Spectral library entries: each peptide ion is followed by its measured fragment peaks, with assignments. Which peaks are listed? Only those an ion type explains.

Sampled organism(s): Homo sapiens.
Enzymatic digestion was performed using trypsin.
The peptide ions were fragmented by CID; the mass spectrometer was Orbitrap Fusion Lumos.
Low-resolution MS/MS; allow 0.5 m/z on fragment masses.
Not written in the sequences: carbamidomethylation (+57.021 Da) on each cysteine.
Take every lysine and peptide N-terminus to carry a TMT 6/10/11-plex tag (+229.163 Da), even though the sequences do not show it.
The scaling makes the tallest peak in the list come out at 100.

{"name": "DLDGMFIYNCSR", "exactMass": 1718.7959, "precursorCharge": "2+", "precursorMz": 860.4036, "productMz": [345.25, 430.38, 458.34, 536.33, 573.39, 630.42, 682.36, 699.36, 733.47, 761.44, 812.41, 908.57, 959.59, 1021.63, 1130.53, 1131.42, 1147.65, 1184.69, 1245.58, 1262.62, 1375.73], "abundance": [19, 5, 8, 5, 100, 4, 5, 13, 4, 17, 7, 19, 11, 19, 5, 4, 56, 5, 5, 7, 5], "ion": ["b1", "a2", "b2", "y4", "b3", "b4", "y5-17", "y5", "a5", "b5", "y6", "b6", "y7", "b7", "y9-17", "y9-17 isotope", "y9", "b8", "y10-17", "y10", "y11"]}
P(correct): 99%